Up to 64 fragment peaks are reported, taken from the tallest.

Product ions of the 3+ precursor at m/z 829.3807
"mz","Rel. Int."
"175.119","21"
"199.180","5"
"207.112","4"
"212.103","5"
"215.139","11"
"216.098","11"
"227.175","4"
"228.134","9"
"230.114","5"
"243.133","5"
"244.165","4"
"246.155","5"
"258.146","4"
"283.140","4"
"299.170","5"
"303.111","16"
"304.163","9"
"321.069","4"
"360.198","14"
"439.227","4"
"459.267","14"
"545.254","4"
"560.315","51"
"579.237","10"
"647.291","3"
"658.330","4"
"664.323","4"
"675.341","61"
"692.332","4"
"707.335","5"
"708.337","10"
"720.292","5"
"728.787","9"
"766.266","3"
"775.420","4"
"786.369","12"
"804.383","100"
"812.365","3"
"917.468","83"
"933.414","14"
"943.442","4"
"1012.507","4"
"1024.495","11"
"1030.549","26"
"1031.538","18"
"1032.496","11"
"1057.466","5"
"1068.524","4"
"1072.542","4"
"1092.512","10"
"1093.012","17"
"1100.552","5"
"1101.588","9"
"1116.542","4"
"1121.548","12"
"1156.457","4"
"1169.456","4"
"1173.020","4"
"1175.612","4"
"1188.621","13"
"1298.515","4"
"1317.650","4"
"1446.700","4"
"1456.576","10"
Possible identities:
1) AAC[Carbamidomethyl]C[Carbamidomethyl]GSGTFKEESALLEDTVNAR: 0.99
Modifications: carbamidomethylation on C3 and carbamidomethylation on C4
Formula: C101H164N30O39S2
Theoretical neutral mass: 2485.1213 Da
Intensity explained: 70%
Cleavages seen: 15 of 22
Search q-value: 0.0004
Peaks accounted for: 175.119 -> y1 | 246.155 -> y2 | 360.198 -> y3 | 459.267 -> y4 | 560.315 -> y5 | 675.341 -> y6 | 804.383 -> y7 | 917.468 -> y8 | 1030.549 -> y9 | 1101.588 -> y10 | 1188.621 -> y11 | 1317.650 -> y12 | 1446.700 -> y13 | 1012.507 -> y19++ | 1092.512 -> y20++ | 303.111 -> b3 | 1169.456 -> b11 | 1298.515 -> b12 | 1456.576 -> b14 | 728.787 -> b14++ | 786.369 -> y7-H2O | 199.180 -> int(LL-CO) | 215.139 -> int(LE-CO) | 227.175 -> int(LL) | 243.133 -> int(LE) | 258.146 -> int(KE) | 321.069 -> int(C[Carbamidomethyl]C[Carbamidomethyl]) | 1093.012 -> y20++ iso1

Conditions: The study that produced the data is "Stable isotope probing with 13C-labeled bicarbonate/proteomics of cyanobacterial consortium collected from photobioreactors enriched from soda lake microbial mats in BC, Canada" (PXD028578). The origin of the sample is Phormidium sp. OSCR. Cell pellets lysed in SDT buffer with bead beating and heating; FASP tryptic digestion; nanoLC on 50 cm PepMap C18 column, 260 min gradient, Q Exactive Plus Orbitrap; 13C/12C of peptides by Calis-p. Conditions of this sample: material: cell pellet; treatment: 13C-bicarbonate (2% 13C); setting: stirred photobioreactor, 16:8 h light:dark. The digestion used trypsin. Spectra were acquired by HCD fragmentation.